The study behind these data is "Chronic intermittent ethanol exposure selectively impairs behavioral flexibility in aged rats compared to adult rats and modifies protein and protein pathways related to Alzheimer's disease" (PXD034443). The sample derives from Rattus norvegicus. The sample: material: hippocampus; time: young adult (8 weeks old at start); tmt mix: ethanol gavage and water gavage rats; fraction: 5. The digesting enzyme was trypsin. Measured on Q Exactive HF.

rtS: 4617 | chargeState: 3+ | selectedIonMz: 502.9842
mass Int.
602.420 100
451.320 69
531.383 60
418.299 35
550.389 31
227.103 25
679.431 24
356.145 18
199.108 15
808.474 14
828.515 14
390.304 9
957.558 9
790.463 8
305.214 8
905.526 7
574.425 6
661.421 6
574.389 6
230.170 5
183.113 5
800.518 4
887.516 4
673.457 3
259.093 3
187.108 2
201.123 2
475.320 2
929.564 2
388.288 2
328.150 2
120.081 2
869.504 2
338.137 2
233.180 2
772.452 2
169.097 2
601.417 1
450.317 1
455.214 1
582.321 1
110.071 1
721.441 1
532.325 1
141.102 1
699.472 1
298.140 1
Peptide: (+304.21)-LLAPEEVK(+304.21), very high
Formula: C57[13C]14H121N11[15N]4O19
Protein's organism: Rattus norvegicus
Assigned peaks:
m/z 141.102: AP-CO internal
m/z 169.097: AP internal
m/z 199.108: PE-CO internal
m/z 227.103: PE internal
m/z 259.093: EE internal
m/z 298.140: APE internal
m/z 305.214: whole tag
m/z 338.137: PEE-H2O internal
m/z 356.145: PEE internal
m/z 390.304: a1
m/z 418.299: b1
m/z 451.320: y1
m/z 455.214: PEEV internal
m/z 531.383: b2
m/z 550.389: y2
m/z 574.425: a3
m/z 602.420: b3
m/z 661.421: y3-H2O
m/z 679.431: y3
m/z 699.472: b4
m/z 790.463: y4-H2O
m/z 800.518: a5
m/z 808.474: y4
m/z 828.515: b5
m/z 887.516: y5-H2O
m/z 905.526: y5
m/z 929.564: a6
m/z 957.558: b6